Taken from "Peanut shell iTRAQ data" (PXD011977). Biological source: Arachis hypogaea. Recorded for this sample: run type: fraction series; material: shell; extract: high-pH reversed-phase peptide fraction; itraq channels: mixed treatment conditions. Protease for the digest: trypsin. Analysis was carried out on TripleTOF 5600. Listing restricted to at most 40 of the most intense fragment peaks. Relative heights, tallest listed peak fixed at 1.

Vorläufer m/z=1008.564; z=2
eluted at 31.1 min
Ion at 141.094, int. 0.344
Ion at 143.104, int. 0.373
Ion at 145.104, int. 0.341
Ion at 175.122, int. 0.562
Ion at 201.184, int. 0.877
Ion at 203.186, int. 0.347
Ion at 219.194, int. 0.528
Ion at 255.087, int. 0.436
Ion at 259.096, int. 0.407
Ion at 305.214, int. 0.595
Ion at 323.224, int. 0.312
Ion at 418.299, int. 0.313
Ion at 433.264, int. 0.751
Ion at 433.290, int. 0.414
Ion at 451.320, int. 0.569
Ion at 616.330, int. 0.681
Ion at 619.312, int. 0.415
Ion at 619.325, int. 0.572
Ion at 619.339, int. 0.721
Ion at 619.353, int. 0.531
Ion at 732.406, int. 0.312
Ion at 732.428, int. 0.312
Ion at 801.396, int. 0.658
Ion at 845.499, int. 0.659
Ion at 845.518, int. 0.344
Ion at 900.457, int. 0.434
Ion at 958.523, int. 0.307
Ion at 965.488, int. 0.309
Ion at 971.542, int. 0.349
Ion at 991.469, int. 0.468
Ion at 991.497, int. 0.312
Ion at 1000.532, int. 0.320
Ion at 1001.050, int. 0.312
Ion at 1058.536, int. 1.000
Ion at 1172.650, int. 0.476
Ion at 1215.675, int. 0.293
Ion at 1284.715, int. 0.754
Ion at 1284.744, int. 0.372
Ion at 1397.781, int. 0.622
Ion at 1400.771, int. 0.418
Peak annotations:
mz,ion
175.122,y1
616.330,y5
801.396,y7
900.457,y8
1058.536,y10
1284.715,y12
1397.781,y13
433.264,b1
619.339,b3
732.428,b4
845.499,b5
305.214,whole tag
Top hit: (+304.21)-QADIIISAVGQPNMVR [0.99]
Calculated mass: 2015.1140 Da
Cleavages seen: 9 of 15
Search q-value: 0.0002
Residues whose order the peaks leave open: A2-D3, S7-A8, G10-Q11, P12-V15